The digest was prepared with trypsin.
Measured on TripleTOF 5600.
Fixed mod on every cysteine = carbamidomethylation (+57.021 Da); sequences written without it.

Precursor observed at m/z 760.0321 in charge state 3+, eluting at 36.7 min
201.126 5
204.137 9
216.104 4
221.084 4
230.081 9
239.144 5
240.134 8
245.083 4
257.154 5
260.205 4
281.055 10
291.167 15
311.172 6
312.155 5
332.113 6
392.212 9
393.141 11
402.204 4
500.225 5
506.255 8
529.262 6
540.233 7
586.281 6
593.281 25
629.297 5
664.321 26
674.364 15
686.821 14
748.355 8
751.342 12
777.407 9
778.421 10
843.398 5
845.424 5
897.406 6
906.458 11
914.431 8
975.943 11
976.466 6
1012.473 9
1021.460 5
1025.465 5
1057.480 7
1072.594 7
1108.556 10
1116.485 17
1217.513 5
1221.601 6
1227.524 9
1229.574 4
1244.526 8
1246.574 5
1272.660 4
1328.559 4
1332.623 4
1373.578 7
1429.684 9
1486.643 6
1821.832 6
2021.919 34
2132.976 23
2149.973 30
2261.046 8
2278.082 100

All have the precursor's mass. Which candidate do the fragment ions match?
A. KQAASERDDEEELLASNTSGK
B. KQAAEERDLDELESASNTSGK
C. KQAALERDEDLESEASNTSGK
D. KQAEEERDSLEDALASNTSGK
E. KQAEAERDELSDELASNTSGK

It is E, KQAEAERDELSDELASNTSGK. Compare the matched b and y ions: 12 for A, 10 for B, 10 for C, 14 for D and 19 for E.

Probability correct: 99%
What each peak is:
- 204.137: y2 +GK
- 291.167: y3 +S
- 392.212: y4 +T
- 506.255: y5 +N
- 593.281: y6 +S
- 664.321: y7 +A
- 777.407: y8 +L
- 906.458: y9 +E
- 1021.460: y10 +D
- 1221.601: y12 +LS
- 1821.832: y17
- 975.943: y18++ +E
- 2021.919: y19 +A
- 2149.973: y20 +Q
- 1057.480: b9
- 629.297: b11++ +LS
- 686.821: b12++ +D
- 751.342: b13++ +E
- 843.398: b15++ +LA
- 1332.623: y13-H2O
- 2132.976: y20-NH3
- 240.134: b2-NH3
- 311.172: b3-NH3
- 2278.082: precursor